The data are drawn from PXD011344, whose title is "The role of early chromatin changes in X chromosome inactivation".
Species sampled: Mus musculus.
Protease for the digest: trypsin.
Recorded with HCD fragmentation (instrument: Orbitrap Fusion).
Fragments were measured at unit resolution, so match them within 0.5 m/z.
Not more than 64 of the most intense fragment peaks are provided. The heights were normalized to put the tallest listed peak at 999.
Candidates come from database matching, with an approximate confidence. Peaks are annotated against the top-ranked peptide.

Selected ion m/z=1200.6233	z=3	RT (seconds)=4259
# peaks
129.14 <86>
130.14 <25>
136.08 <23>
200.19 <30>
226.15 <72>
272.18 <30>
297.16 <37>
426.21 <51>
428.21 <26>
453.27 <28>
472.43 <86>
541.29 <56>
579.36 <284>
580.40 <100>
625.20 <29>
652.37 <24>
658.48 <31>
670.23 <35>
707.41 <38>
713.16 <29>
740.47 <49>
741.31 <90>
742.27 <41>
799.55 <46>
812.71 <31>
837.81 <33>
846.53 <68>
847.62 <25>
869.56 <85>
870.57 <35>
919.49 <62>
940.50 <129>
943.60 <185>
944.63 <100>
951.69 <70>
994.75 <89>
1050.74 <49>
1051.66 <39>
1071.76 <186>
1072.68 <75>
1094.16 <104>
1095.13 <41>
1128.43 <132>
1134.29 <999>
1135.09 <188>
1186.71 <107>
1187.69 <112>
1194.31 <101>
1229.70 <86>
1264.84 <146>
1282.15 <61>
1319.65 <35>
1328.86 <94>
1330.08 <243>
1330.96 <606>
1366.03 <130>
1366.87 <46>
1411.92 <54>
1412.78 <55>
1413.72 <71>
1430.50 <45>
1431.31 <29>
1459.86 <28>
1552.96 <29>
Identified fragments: 136.08 is immonium Y | 200.19 is b2 | 272.18 is y2 | 297.16 is b3 | 472.43 is y9^2+ | 579.36 is y5 | 580.40 is y5 M+1 | 658.48 is y12^2+ | 740.47 is b7 | 846.53 is y8 | 847.62 is y8 M+1 | 869.56 is b8 | 870.57 is b8 M+1 | 940.50 is b9 | 943.60 is y9 | 944.63 is y9 M+1 | 1050.74 is b19^2+ | 1071.76 is y10 | 1072.68 is y10 M+1 | 1094.16 is b20^2+ | 1134.29 is y31^3+ | 1186.71 is y11 | 1194.31 is precursor-18^3+ | 1264.84 is b23^2+ | 1319.65 is b24-18^2+ | 1328.86 is b24^2+ | 1330.08 is y24^2+ | 1366.03 is y25^2+ | 1412.78 is y13 | 1430.50 is y26^2+
Likeliest peptide: AKPQAEDEAPPRPPLPELYSPEDQPPAVPPLPR picked at isotope +1
Estimated confidence: 0.65
Other candidates: AKPQAEDEAPPRPPLPELYSPEDQ[Deamidated]PPAVPPLPR 0.25
A deamidated peptide is hard to tell from a heavier isotope of the unmodified one.
Source protein: Pleckstrin homology domain-containing family A member 7 (Plekha7, Q3UIL6)
Location: 908-940
Species: Mus musculus
Observed mass: 3598.848 Da (M+1 peak)